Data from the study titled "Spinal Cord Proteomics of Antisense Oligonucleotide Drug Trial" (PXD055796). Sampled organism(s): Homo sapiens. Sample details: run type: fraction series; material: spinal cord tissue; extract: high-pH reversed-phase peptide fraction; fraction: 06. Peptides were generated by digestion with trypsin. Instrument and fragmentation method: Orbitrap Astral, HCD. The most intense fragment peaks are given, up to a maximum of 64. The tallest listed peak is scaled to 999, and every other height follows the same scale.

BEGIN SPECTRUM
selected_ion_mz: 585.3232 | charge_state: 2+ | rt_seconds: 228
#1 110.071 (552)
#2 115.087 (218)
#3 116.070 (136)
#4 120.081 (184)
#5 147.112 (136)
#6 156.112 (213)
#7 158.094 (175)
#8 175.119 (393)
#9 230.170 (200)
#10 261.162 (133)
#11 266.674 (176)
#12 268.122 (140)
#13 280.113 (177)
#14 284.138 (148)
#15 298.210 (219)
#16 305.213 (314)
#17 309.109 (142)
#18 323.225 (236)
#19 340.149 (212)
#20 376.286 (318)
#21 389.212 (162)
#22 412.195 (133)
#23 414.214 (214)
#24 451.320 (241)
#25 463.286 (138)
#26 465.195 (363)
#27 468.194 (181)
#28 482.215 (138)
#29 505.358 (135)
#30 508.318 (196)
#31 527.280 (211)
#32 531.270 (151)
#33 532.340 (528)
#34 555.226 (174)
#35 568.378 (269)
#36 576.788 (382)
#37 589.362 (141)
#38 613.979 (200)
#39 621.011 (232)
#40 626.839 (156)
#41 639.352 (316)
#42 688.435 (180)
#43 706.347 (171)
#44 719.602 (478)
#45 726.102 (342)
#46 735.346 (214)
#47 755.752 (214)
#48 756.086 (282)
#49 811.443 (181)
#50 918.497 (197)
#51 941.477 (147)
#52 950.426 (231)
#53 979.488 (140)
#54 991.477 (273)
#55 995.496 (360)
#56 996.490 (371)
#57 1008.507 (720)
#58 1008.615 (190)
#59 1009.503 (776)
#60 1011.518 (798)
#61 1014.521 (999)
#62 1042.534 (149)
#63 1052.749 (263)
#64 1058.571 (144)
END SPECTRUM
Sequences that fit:
1. [+304.2071]-VQGVC[+57.0215]FR, probability 80%
Observed mass: 1168.632 Da
Peak labels:
- imm. F, 120.081
- y1-NH3, 158.094
- y1, 175.119
- cleaved tag, 305.213
- a1, 376.286
- y3-NH3, 465.195
- y3, 482.215
- b2, 532.340
- b3, 589.362
- b4, 688.435